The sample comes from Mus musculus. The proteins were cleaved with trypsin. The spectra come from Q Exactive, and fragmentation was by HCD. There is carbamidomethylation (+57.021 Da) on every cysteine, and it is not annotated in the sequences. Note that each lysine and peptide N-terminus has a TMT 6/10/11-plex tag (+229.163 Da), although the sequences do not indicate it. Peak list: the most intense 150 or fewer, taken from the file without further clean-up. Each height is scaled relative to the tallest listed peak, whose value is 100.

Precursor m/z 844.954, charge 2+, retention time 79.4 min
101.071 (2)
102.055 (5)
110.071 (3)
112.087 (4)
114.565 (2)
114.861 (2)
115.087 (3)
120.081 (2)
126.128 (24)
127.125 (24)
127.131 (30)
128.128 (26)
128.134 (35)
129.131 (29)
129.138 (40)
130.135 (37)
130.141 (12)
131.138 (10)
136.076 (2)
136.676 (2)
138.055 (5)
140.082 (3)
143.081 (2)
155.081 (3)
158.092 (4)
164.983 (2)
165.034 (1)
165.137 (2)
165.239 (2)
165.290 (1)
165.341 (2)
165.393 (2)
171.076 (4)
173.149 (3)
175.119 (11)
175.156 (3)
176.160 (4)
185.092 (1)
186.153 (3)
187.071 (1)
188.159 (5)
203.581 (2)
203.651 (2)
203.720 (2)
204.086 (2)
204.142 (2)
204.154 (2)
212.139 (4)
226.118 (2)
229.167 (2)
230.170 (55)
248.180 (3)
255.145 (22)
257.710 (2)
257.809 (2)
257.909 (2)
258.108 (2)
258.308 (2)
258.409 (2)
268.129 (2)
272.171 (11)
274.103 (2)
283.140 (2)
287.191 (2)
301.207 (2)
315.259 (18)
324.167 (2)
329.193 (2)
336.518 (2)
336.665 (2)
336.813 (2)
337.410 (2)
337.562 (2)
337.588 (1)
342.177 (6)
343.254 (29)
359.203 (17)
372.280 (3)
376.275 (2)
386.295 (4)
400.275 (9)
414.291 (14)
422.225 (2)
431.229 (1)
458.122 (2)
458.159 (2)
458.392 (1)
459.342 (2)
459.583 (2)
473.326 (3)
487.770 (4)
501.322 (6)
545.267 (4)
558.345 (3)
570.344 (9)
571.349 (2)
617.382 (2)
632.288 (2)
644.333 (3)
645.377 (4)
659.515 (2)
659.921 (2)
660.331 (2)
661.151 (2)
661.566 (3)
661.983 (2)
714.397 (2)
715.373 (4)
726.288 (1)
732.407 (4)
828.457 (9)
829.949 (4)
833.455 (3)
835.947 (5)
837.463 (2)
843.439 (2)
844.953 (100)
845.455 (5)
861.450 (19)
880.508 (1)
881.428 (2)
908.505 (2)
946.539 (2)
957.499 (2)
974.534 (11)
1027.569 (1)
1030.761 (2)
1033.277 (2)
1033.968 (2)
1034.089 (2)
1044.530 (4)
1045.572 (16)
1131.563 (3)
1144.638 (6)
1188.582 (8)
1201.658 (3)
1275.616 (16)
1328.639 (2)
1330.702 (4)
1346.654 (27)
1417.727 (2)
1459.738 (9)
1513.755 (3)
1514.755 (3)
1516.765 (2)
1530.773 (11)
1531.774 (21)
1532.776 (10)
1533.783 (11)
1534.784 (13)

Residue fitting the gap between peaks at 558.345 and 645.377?
A gap of 87.032 fits serine (S), residue mass 87.032.

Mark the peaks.
| m/z | ion |
|---|---|
| 175.119 | y1 +R |
| 272.171 | y2 +P |
| 359.203 | y3 +S |
| 545.267 | y5 +GE |
| 644.333 | y6 +V |
| 715.373 | y7 +A |
| 828.457 | y8 +L |
| 957.499 | y9 +E |
| 1044.530 | y10 +S |
| 1131.563 | y11 +S |
| 1188.582 | y12 +G |
| 1275.616 | y13 +S |
| 1346.654 | y14 +A |
| 343.254 | b1 +L |
| 414.291 | b2 +A |
| 501.322 | b3 +S |
| 558.345 | b4 +G |
| 645.377 | b5 +S |
| 732.407 | b6 +S |
| 861.450 | b7 +E |
| 974.534 | b8 +L |
| 1045.572 | b9 +A |
| 1144.638 | b10 +V |
| 1201.658 | b11 +G |
| 1330.702 | b12 +E |
| 1417.727 | b13 +S |
| 158.092 | y1-NH3 |
| 255.145 | y2-NH3 |
| 342.177 | y3-NH3 |
| 1328.639 | y14-H2O |
| 714.397 | b6-H2O |
| 1027.569 | b9-H2O |
| 315.259 | a1 |
| 386.295 | a2 |
| 473.326 | a3 |
| 617.382 | a5 |
| 833.455 | a7 |
| 946.539 | a8 |
| 835.947 | precursor-H2O++ |
| 844.953 | precursor++ |
| 185.092 | SP internal |
| 187.071 | GE internal |
| 274.103 | GES internal |
| 102.055 | immonium E |
| 112.087 | immonium R-NH3 |
| 230.170 | whole tag |
| 126.128 | tag reporter |
| 127.125 | tag reporter |
| 127.131 | tag reporter |
| 128.128 | tag reporter |
| 128.134 | tag reporter |
| 129.131 | tag reporter |
| 129.138 | tag reporter |
| 130.135 | tag reporter |
| 130.141 | tag reporter |
| 131.138 | tag reporter |
| 845.455 | precursor++ isotope |

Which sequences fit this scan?
LASGSSELAVGESPR (high)

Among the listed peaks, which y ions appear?
y1, y2, y3, y5, y6, y7, y8, y9, y10, y11, y12, y13 and y14.

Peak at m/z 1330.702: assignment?
The ion observed at m/z 1330.702 is b12. It represents the first 12 residues (LASGSSELAVGE), charge 1+.

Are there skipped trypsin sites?
The peptide contains none.

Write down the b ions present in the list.
b1, b2, b3, b4, b5, b6, b7, b8, b9, b10, b11, b12 and b13.